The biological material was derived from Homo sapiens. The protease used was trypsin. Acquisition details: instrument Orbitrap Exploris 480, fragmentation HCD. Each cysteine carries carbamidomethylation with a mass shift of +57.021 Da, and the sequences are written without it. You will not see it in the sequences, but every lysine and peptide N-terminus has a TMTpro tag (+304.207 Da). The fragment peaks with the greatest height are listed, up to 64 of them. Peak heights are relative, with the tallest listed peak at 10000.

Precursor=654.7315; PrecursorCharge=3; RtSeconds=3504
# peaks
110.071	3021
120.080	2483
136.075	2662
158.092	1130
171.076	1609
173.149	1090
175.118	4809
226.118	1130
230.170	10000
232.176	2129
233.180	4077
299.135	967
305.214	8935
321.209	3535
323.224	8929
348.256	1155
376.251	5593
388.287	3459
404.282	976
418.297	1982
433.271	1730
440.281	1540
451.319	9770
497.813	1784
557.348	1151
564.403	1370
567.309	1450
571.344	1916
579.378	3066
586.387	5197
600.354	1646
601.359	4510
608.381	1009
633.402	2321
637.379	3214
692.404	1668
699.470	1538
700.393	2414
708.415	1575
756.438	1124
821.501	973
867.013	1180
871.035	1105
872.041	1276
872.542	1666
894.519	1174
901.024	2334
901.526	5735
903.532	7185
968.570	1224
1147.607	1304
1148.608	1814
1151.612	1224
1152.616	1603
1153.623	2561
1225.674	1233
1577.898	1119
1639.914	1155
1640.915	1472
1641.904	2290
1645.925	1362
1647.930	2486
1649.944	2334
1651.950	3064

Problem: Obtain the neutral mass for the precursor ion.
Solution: 1961.173 Da, obtained as 3 × (m/z − 1.00728).

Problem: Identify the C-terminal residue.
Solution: Lysine, K.

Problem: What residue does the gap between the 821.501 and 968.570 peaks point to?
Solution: For a gap of 147.069, the match is phenylalanine (F), with residue mass 147.068.

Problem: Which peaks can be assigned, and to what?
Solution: {"451.319": "y1", "579.378": "y2", "708.415": "y3", "821.501": "y4", "968.570": "y5", "1225.674": "y7", "497.813": "b3++", "571.344": "b4++", "692.404": "b6++", "756.438": "b7++", "120.080": "immonium F", "305.214": "whole tag"}

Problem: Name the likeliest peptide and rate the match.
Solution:
#1 KQEFLEQK	secure, 99%

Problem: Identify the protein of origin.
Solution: Charged multivesicular body protein 4a (CHMP4A, Q9BY43), residues 36 to 43.

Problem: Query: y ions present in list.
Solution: y1, y2, y3, y4, y5 and y7.

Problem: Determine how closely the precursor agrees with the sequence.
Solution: Error -2.1 ppm vs. calculated m/z 654.7329.

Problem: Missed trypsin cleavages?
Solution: 1 left uncut: after K1.